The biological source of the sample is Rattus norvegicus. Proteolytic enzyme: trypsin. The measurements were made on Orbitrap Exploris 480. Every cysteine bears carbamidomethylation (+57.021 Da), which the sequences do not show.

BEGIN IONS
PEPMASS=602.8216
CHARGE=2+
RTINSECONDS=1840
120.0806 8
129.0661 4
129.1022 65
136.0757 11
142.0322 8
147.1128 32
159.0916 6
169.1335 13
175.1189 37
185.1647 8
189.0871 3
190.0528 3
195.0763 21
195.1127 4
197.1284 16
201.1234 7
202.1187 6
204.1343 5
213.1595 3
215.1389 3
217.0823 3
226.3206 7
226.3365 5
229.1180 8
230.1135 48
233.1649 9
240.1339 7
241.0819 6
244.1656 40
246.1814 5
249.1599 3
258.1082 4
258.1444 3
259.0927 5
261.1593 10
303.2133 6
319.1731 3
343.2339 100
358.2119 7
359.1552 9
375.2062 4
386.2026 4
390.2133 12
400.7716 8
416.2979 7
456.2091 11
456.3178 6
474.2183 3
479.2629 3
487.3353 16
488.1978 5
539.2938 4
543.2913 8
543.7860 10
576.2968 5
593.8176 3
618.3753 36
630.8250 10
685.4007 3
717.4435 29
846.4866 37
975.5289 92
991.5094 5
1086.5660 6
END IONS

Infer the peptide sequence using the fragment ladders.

In neutral form, the 2+ precursor at m/z 602.8216 has a mass of 1203.629 Da.

Stepping through the y ions from the C-terminus, beginning from water plus a proton (19.018):
y1 175.1189: +156.1011 = R
y2 303.2133: +128.0944 = K
y3 416.2979: +113.0846 = L/I
y4 487.3353: +71.0374 = A
y5 618.3753: +131.0400 = M
y6 717.4435: +99.0682 = V
y7 846.4866: +129.0431 = E
y8 975.5289: +129.0423 = E
Gap between the last y ion and the whole peptide (MH+): 229.11 = a gap that fits Q + T (order open)

b ladder as read from the N-terminus, with a proton (1.007) as the base:
b2 230.1135: +229.1062 = a gap that fits Q + T (order open)
b3 359.1552: +129.0417 = E
b4 488.1978: +129.0426 = E

From these steps alone: [gap 229.1062]EEVMALKR. I and L are not distinguished.

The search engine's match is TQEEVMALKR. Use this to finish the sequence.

229.1062: TQ, 229.106 by calculation
Peptide mass: 1203.628 Da (calculated).

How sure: high
Peak assignments: 175.1189 (y1+), 201.1234 (int EV-CO), 202.1187 (a2+), 229.1180 (int EV), 230.1135 (b2+), 241.0819 (int EE-H2O), 258.1082 (int QE), 259.0927 (int EE), 303.2133 (y2+), 359.1552 (b3+), 416.2979 (y3+), 479.2629 (y8-H2O++), 487.3353 (y4+), 488.1978 (b4+), 543.2913 (y9-H2O++), 543.7860 (y9-NH3++), 593.8176 (precursor-H2O++), 618.3753 (y5+), 717.4435 (y6+), 846.4866 (y7+), 975.5289 (y8+), 1086.5660 (y9-NH3+)